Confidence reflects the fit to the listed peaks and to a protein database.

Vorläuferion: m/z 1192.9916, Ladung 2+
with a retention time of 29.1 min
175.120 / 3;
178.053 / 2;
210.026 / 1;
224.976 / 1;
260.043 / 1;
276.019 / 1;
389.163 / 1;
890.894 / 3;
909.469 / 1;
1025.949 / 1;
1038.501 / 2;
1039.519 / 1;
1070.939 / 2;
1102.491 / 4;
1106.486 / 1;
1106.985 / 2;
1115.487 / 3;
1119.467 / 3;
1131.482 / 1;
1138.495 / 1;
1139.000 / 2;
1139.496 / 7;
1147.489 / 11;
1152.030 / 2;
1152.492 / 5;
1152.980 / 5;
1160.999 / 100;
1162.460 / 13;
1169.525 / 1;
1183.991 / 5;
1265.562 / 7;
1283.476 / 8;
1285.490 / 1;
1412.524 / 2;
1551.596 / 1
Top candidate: M(ox)PC(cam)AELVREPGC(cam)GC(cam)C(cam)SVC(cam)AR
Certainty: 90%
Theoretical neutral mass: 2383.9622 Da | Precursor error: +2.7 ppm | Explained intensity: 16% | Bond coverage: 6 of 19 | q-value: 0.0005 | Protein: Insulin-like growth factor-binding protein 2 (IGFBP2, P18065) | Residues: 73-92 | Taxon: Homo sapiens | Neutral mass: 2383.969 Da
Fragment ions: y1 (175.120), y3-NH3 (389.163), y15^2+ (890.894), b9-CH4SO (1038.501), y18^2+ (1070.939), b9 (1102.491), y19^2+ (1119.467), parent-H2O^2+ (1183.991), y11 (1283.476), y12 (1412.524), y13-NH3 (1551.596)

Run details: The sample was obtained from Homo sapiens. Recorded for this sample: material: conditioned medium; extract: GFP-trap immunoprecipitation after DTBP cross-linking. Proteolysis was carried out with trypsin. Acquisition details: instrument Q Exactive HF, fragmentation HCD.